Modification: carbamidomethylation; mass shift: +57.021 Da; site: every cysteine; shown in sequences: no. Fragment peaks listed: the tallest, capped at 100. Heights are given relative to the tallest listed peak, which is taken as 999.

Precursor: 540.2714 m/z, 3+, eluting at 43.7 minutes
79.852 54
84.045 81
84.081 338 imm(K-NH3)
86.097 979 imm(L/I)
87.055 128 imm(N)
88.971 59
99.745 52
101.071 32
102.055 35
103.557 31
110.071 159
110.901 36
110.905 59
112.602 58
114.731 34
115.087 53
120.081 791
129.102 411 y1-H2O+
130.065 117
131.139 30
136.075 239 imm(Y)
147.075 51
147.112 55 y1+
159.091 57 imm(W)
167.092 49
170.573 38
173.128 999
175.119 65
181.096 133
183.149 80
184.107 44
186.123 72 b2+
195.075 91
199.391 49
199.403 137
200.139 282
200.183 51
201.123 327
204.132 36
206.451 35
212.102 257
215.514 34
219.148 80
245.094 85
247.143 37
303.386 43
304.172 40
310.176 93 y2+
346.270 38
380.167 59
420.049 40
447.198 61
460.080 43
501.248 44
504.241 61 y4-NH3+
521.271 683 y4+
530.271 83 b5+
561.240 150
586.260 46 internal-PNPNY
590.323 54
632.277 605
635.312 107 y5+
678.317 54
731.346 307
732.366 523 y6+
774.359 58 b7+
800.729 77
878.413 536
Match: GKWSAPM(ox)IPNPNYK
Reliability: 99%
Formula: C74H111N19O20S | Calculated mass: 1617.7973 Da | Error: -3.1 ppm | Cleavages seen: 8 of 13 | Species: Schistosoma mansoni | Order not fixed by the main ion series: G1-K2, W3-A5, P6-M7, P11-N12

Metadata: Sample species: Schistosoma mansoni. Recorded for this sample: material: esophageal fragment of adult worm; time: adult, 45 days after mouse infection. Digestion: trypsin. MS used: Q Exactive HF.